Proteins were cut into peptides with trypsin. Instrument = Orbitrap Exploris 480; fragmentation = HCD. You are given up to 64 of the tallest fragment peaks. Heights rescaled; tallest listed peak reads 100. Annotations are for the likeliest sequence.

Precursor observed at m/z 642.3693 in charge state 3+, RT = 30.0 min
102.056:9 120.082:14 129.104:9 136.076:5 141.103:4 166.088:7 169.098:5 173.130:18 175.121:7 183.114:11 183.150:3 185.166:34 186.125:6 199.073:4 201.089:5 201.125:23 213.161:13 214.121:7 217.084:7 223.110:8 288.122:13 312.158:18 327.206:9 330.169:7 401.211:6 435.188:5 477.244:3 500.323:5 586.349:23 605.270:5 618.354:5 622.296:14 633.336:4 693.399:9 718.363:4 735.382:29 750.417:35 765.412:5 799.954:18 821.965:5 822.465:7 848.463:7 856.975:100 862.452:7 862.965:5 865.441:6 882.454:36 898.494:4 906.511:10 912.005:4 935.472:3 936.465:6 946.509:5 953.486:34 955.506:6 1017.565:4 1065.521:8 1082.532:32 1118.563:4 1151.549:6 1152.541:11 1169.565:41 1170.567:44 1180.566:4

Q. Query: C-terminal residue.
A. Residue: arginine (R).

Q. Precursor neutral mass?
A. Applying (m/z − 1.00728) × 3 yields 1924.086 Da.

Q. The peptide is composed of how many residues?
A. A total of 17 residues.

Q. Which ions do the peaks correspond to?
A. y15++ = 856.975, y13++ = 750.417, a2 = 185.166, y10++ = 586.349, y14++ = 799.954, b2 = 213.161, y16++ = 906.511, immonium E = 102.056, y12++ = 693.399, b3 = 327.206, y15-NH3++ = 848.463, y1 = 175.121, y8++ = 500.323

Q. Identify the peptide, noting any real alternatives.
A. {"LVNVNVDGDRLLLVTER": "99%"}
Likely co-fragmented peptide: ISEAFLRENGF (2+), giving y1 = 166.088, b2 = 201.125, y2 = 223.110, b3 = 330.169, y5 = 622.296, y6 = 735.382, y7 = 882.454, b8 = 946.509, y8 = 953.486, y9 = 1082.532, y10 = 1169.565